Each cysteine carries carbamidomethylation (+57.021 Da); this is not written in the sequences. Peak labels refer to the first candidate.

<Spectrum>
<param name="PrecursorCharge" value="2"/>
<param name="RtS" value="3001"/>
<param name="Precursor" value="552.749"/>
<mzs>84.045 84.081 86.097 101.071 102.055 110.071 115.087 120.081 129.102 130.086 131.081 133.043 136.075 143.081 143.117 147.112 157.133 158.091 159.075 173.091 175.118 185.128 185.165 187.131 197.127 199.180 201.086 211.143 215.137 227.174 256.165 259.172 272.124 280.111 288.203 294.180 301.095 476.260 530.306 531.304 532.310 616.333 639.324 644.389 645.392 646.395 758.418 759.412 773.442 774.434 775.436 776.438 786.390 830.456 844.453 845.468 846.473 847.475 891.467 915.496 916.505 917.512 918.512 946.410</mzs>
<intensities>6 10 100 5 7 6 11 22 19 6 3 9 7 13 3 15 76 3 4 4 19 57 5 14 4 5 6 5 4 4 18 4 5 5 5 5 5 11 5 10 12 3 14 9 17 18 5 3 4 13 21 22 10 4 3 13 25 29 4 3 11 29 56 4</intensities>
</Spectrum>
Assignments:
120.081 imm F
175.118 y1+
639.324 y5+
476.260 y4+
786.390 y6+
133.043 imm C(cam)
136.075 imm Y
301.095 b3-H2O+
159.075 b2+
158.091 y1-NH3+
131.081 a2+
Peptide matches:
#1 ASCFYGPFR (90%)
Monoisotopic mass: 1103.4859 Da
Share of listed intensity explained: 13%
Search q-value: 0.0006
Protein: Delta-aminolevulinic acid dehydratase (ALAD, P13716)
Location: 201-209
Species: Homo sapiens
Cleavage: one end was not made by the enzyme

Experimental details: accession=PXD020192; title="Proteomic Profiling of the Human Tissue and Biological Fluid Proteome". organism=Homo sapiens. Experimental condition: material: medulla oblongata; clinical group: normal. Cleavage enzyme: trypsin. Spectra were recorded on Q Exactive HF using HCD fragmentation.